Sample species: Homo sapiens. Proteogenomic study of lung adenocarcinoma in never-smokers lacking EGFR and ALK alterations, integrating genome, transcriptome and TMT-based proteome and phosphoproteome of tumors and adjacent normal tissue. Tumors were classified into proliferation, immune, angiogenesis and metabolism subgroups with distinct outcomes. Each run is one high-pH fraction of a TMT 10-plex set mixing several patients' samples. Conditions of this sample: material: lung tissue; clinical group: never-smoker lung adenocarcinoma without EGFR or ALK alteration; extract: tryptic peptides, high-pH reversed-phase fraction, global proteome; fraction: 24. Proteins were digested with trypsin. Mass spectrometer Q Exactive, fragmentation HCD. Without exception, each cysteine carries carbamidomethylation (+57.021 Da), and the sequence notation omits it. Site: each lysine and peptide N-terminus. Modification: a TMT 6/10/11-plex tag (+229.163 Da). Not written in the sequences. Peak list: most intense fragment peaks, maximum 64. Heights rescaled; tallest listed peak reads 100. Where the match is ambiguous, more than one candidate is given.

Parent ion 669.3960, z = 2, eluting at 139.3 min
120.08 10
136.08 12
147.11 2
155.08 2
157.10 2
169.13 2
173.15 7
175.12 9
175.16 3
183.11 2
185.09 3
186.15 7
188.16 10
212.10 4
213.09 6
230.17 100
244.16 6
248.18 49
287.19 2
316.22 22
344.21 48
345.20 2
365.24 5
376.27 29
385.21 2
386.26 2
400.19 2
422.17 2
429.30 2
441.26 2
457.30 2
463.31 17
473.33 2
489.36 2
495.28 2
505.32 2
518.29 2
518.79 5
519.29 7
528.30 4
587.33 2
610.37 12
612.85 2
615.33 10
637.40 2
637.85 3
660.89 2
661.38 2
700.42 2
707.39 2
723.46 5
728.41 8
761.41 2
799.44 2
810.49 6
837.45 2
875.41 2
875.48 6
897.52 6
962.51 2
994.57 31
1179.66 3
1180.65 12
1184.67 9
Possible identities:
1. NPSSLFSK, 99%
Molecular formula: C55[13C]8H102N12[15N]2O17
Monoisotopic mass: 1336.7756 Da
Precursor error: +1.3 ppm
Bonds covered: 7 of 7
Protein: ATP-dependent RNA helicase DDX24 (DDX24, Q9GZR7)
Position in protein: 64-71
Protein's organism: Homo sapiens
Neutral mass: 1336.777 Da
What each peak is: 230.17: intact tag | 344.21: b1 | 994.57: y7 | 376.27: y1 | 316.22: a1 | 463.31: y2 | 610.37: y3 | 120.08: imm(F) | 615.33: b4 | 728.41: b5 | 810.49: y5 | 875.48: b6 | 897.52: y6 | 723.46: y4 | 528.30: b3 | 185.09: internal PS | 587.33: a4 | 700.42: a5 | 157.10: internal PS-CO | 385.21: internal PSSL | 962.51: b7 | 660.89: parent-NH3++ | 441.26: b2